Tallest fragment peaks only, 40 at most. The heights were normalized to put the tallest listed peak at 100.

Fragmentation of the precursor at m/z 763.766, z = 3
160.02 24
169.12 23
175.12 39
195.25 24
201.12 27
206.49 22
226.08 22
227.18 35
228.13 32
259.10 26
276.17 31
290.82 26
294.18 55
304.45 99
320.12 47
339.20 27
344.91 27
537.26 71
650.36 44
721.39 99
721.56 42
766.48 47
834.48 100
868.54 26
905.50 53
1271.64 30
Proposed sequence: SVKPQILSVFGDIALAIGGEFK
How sure: probable, 90%
Chemical formula: C107H173N25O30
Intensity explained: 61%
Bond coverage: 7 of 21
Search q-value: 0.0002
From protein: Importin subunit beta-1 (KPNB1, Q14974)
Protein's organism: Homo sapiens
Neutral mass: 2288.276 Da
Identified fragments: 834.48 -> y8, 721.39 -> y7, 537.26 -> y5, 294.18 -> y2, 905.50 -> y9, 766.48 -> b7, 320.12 -> internal FGD, 650.36 -> y6, 227.18 -> internal IL, 228.13 -> internal IGG, 276.17 -> y2-H2O, 201.12 -> internal LS, 339.20 -> internal PQI

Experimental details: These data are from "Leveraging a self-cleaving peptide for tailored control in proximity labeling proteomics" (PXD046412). Organism: Homo sapiens. Conditions of this sample: material: cells; extract: streptavidin pull-down of biotinylated proteins. Peptides were produced with trypsin as the protease. Instrument used: Q Exactive HF. Peaks come from MaxQuant's processed lists, in which most multiply charged fragments are given as 1+.